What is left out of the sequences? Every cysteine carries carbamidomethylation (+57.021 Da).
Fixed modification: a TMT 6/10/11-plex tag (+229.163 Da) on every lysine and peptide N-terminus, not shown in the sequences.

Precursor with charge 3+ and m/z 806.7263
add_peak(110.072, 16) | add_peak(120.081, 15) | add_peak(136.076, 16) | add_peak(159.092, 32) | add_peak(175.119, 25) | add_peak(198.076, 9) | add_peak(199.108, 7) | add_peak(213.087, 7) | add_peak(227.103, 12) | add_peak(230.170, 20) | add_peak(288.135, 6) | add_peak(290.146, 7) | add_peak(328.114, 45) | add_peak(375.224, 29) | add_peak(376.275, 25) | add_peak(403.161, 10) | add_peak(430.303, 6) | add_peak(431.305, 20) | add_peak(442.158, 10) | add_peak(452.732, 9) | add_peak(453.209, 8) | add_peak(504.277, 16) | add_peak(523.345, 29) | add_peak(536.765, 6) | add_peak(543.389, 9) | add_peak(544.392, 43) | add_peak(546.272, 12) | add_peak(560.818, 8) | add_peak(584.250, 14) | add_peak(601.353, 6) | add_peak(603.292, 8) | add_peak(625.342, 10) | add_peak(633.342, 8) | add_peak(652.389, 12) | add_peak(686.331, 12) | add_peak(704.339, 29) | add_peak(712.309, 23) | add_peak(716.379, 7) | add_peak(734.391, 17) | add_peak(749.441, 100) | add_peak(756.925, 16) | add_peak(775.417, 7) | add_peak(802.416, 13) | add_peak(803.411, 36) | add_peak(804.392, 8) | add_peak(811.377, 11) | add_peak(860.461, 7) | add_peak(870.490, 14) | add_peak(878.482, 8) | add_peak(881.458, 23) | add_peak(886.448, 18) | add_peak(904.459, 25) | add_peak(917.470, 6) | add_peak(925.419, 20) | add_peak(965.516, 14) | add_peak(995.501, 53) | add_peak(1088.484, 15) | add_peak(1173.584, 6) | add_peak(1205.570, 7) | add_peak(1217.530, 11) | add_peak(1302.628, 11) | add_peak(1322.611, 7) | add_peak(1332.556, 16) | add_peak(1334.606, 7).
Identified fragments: imm(F) 120.081, cleaved tag 230.170, int PDD 328.114, y_4++ 375.224, y_1 376.275, int NPDD 442.158, y_2 523.345, b_4 633.342, y_3 652.389, b_5-H2O 716.379, b_5 734.391, y_4 749.441, y_5 878.482, b_6 881.458, y_6 965.516, b_7 995.501, b_10 1322.611
ID: SQSTTFNPDDMSEPEFK
ID confidence: 0.99
PTMs: only the fixed ones; Theoretical neutral mass: 2417.1463 Da; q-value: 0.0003; Source protein: PPFIA binding protein 1 (Ppfibp1, A0A8I6ATF2); Residues: 611-627

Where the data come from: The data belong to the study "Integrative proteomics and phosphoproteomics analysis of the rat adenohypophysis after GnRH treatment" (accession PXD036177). The material is from Rattus norvegicus. Sample conditions: material: adenohypophysis; multiplexed conditions: negative control and GnRH (gonadorelin) treated. The digestion used trypsin. Spectra were recorded on Q Exactive HF using HCD fragmentation.